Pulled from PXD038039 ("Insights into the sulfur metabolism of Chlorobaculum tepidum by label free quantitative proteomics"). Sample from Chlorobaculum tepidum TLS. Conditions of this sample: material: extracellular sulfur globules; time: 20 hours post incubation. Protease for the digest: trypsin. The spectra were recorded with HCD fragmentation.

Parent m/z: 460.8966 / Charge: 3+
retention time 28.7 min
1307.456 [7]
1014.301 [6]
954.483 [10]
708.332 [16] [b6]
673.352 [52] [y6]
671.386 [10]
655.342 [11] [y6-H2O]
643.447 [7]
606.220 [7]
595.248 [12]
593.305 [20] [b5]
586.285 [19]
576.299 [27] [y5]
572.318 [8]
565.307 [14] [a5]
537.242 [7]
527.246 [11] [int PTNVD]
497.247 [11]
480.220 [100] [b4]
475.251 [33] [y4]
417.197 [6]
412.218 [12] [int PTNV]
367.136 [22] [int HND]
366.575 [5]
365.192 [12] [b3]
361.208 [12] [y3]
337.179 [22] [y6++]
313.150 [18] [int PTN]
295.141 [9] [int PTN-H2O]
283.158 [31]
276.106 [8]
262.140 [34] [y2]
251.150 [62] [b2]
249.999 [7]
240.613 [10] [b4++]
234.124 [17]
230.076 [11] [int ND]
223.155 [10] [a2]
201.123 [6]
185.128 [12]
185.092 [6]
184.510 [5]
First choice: IHNDIDPTNVDK, probability 0.99
Formula: C58H93N17O22 | Explained intensity: 72% | Bonds covered: 9 of 11 | From protein: Acetolactate synthase (ilvB, Q8KER5) | Protein positions: 303-314 | Species: Chlorobaculum tepidum | Residues whose order the peaks leave open: I1-H2, D11-K12